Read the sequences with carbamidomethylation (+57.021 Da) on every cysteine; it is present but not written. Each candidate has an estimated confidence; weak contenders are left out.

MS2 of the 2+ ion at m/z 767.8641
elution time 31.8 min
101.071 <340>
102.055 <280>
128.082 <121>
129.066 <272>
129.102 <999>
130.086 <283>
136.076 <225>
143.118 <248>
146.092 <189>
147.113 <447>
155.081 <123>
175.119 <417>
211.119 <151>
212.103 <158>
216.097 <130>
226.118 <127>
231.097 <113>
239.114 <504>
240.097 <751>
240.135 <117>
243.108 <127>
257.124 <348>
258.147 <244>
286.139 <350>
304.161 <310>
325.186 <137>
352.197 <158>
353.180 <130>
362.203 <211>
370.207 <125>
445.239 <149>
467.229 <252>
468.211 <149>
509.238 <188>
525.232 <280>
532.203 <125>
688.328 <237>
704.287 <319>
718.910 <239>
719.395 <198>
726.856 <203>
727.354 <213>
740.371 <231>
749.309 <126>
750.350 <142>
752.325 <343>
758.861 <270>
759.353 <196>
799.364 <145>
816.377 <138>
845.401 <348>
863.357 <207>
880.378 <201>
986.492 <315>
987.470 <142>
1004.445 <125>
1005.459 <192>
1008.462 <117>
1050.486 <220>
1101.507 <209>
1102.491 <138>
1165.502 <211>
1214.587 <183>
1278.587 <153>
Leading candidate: QQIDGLQNEM(ox)SQK
Confidence in the match: almost certain
Modified residues: oxidation on M10 | Calculated monoisotopic mass: 1533.7093 Da | Error: +2.8 ppm | Matched intensity: 59% | Cleavages seen: 8 of 12 | Protein's organism: Homo sapiens
Peak identities:
* 101.071 = a1
* 102.055 = imm(E)
* 129.102 = y1-H2O
* 130.086 = y1-NH3
* 147.113 = y1
* 216.097 = SQ internal
* 239.114 = b2-H2O
* 240.097 = b2-NH3
* 243.108 = QN internal
* 257.124 = b2
* 258.147 = y2-NH3
* 286.139 = IDG internal
* 352.197 = b3-H2O
* 353.180 = b3-NH3
* 362.203 = y3
* 370.207 = b3
* 445.239 = y4-CH4SO
* 467.229 = b4-H2O
* 468.211 = b4-NH3
* 509.238 = y4
* 525.232 = b5-NH3
* 688.328 = y6-CH4SO
* 752.325 = y6
* 758.861 = prec-H2O 2+
* 759.353 = prec-NH3 2+
* 863.357 = y7-NH3
* 880.378 = y7
* 986.492 = y9-CH4SO
* 1008.462 = b9-H2O
* 1050.486 = y9
* 1165.502 = y10
* 1278.587 = y11

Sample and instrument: The sample analysed here came from Homo sapiens. Recorded for this sample: strain: VCaP; material: prostate cancer cell line. The protease here was trypsin. Instrument: Q Exactive Plus; fragmentation: HCD.